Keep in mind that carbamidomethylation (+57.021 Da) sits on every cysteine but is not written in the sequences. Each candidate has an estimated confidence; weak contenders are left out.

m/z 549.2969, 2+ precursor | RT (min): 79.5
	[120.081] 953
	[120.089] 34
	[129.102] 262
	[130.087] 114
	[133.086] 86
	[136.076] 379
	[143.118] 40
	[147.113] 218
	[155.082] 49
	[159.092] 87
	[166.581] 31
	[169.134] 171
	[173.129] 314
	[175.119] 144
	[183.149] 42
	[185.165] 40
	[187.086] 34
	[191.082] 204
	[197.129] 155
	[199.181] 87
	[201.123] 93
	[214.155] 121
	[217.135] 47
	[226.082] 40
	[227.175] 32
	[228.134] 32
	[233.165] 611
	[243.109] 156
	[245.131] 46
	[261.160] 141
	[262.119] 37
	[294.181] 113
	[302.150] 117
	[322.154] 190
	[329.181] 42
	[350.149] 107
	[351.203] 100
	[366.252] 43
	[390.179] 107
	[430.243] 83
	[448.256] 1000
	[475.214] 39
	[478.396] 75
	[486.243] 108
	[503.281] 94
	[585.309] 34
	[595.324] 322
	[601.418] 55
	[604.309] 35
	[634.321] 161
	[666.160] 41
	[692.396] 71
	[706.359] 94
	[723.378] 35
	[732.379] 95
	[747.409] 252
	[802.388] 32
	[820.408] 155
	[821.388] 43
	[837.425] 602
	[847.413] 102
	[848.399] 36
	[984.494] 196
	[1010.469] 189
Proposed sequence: LFNQFPGFK
Probability: 0.99
Competing matches: none found
Elemental formula: C55H76N12O12
Theoretical neutral mass: 1096.5706 Da
Mass error: +7.9 ppm
Share of listed intensity explained: 55%
Backbone bonds with an ion: 8 of 8
Neutral mass: 1096.579 Da
Annotated peaks:
147.11 y1
294.18 y2
351.20 y3
448.26 y4
595.32 y5
723.38 y6
837.43 y7
984.49 y8
261.16 b2
129.10 y1-18
130.09 y1-17
430.24 y4-18
706.36 y6-17
233.17 a2
155.08 int(PG)
243.11 int(NQ)
262.12 int(FN)
302.15 int(FPG)
390.18 int(FNQ)
120.08 immonium F

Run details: This sample is of Homo sapiens origin. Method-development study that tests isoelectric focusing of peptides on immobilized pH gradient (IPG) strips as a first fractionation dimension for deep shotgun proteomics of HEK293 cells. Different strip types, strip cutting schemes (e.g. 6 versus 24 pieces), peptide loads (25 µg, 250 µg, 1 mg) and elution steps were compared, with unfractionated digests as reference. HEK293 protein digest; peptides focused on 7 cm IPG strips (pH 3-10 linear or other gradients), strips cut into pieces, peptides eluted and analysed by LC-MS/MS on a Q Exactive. Recorded for this sample: strain: HEK293; material: cells; dose: 25 µg peptide. These are HCD spectra.